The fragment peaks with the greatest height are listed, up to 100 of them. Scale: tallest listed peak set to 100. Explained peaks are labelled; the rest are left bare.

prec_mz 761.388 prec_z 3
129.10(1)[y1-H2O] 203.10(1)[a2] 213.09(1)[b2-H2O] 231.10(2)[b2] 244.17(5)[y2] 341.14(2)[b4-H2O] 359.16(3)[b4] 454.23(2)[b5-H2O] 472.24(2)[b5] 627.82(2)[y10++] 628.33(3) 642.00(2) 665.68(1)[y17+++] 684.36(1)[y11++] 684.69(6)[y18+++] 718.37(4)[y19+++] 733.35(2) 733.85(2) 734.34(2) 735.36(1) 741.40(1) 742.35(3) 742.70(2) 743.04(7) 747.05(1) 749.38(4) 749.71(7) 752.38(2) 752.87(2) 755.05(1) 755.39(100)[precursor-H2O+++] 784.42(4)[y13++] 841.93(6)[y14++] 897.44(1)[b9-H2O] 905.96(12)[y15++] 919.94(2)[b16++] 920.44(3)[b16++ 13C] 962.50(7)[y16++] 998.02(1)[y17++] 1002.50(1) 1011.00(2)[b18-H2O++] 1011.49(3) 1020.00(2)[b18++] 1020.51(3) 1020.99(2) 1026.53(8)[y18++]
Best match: ETGALQDSLLHC[Carbamidomethyl]VREESIPK
Assignment confidence: confident
Modified residues: carbamidomethylation on C12
Formula: C96H160N28O34S
Monoisotopic mass: 2281.1372 Da
Cleavages seen: 11 of 19
Precursor neutral mass: 2281.142 Da
Order not fixed by the main ion series: S8-L9, H11-E16, S17-I18, P19-K20

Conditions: Sample details: run type: standard. How were the ions fragmented? By HCD. These are synthetic peptides, not a digest.